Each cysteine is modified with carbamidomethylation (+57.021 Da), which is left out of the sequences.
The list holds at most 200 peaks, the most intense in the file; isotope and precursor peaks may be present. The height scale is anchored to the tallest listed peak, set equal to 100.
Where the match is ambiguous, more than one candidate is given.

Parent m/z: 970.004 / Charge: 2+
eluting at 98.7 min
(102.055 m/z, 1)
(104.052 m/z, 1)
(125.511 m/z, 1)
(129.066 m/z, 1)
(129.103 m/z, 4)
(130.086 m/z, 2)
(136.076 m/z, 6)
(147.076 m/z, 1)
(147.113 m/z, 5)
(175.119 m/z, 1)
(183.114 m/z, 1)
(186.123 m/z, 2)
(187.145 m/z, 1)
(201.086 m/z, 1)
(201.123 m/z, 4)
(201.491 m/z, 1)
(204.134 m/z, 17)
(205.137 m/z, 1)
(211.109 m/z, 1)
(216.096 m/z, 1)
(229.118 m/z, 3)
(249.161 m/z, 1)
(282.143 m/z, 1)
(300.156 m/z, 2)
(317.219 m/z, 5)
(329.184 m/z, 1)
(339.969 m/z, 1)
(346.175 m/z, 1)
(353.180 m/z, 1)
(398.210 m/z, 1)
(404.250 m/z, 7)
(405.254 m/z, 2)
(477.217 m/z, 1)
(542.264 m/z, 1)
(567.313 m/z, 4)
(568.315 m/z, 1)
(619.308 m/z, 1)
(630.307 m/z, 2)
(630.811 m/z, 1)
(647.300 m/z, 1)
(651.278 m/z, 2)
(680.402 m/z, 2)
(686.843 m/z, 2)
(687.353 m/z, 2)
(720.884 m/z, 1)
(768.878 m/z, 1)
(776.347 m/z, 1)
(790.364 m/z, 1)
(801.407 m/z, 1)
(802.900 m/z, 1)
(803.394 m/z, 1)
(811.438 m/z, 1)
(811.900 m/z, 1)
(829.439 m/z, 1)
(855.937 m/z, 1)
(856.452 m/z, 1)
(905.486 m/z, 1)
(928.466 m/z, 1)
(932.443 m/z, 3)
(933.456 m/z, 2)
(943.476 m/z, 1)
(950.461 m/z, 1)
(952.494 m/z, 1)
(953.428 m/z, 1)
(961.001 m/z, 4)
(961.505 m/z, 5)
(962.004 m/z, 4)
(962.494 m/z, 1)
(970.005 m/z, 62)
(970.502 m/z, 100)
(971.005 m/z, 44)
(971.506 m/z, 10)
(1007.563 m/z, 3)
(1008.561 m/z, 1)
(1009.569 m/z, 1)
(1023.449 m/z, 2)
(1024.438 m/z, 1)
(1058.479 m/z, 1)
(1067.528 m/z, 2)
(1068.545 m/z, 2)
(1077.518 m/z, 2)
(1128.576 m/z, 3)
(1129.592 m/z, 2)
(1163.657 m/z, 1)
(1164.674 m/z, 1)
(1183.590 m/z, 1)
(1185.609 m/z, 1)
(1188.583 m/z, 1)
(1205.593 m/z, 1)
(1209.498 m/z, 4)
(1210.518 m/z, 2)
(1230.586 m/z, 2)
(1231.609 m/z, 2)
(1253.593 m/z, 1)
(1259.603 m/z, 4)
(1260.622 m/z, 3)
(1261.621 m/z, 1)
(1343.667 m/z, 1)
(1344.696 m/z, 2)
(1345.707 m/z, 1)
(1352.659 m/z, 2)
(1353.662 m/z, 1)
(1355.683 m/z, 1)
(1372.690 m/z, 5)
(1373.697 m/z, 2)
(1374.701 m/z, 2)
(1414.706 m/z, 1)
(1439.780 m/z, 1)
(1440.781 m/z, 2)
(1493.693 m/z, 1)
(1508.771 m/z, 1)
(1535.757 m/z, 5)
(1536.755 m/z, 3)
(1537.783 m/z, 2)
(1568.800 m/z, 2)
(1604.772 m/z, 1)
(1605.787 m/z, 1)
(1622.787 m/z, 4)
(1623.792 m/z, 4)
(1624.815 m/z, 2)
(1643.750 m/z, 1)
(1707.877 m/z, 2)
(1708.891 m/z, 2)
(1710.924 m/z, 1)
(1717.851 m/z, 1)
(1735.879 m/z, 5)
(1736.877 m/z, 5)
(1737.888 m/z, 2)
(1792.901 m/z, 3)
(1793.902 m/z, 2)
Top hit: EVAAEFERPVMLYSIGK (0.99)
Calculated monoisotopic mass: 1937.9921 Da
Identified fragments: 147.113 (y1), 204.134 (y2), 317.219 (y3), 404.250 (y4), 567.313 (y5), 680.402 (y6), 811.438 (y7), 1007.563 (y9), 1163.657 (y10), 1439.780 (y12), 1568.800 (y13), 855.937 (y15^2+), 905.486 (y16^2+), 229.118 (b2), 300.156 (b3), 647.300 (b6), 776.347 (b7), 932.443 (b8), 1128.576 (b10), 1259.603 (b11), 630.307 (b11^2+), 1372.690 (b12), 686.843 (b12^2+), 1535.757 (b13), 1622.787 (b14), 811.900 (b14^2+), 1735.879 (b15), 1792.901 (b16), 129.103 (y1-H2O), 130.086 (y1-NH3), 186.123 (y2-H2O), 211.109 (b2-H2O), 282.143 (b3-H2O), 353.180 (b4-H2O), 1355.683 (b12-NH3), 1604.772 (b14-H2O), 802.900 (b14-H2O^2+), 803.394 (b14-NH3^2+), 1717.851 (b15-H2O), 102.055 (a1), 201.123 (a2), 619.308 (a6), 1231.609 (a11), 1344.696 (a12), 1707.877 (a15), 961.001 (prec-H2O^2+), 970.005 (prec^2+), 201.086 (internal-AE), 104.052 (immonium M), 136.076 (immonium Y), 205.137 (y2 isotope), 405.254 (y4 isotope), 568.315 (y5 isotope), 630.811 (b11^2+ isotope), 961.505 (prec-H2O^2+ isotope), 962.004 (prec-H2O^2+ 2nd isotope), 970.502 (prec^2+ isotope), 971.005 (prec^2+ 2nd isotope), 971.506 (prec^2+ 3rd isotope), 1008.561 (y9 isotope), 1009.569 (y9 2nd isotope), 1345.707 (a12 isotope), 1373.697 (b12 isotope), 1374.701 (b12 2nd isotope), 1440.781 (y12 isotope), 1536.755 (b13 isotope), 1605.787 (b14-H2O isotope), 1623.792 (b14 isotope), 1708.891 (a15 isotope), 1736.877 (b15 isotope), 1737.888 (b15 2nd isotope), 1793.902 (b16 isotope)

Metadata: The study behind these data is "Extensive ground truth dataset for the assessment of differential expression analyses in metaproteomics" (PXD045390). The digestion used trypsin. The spectra come from Orbitrap Exploris 480, and fragmentation was by HCD.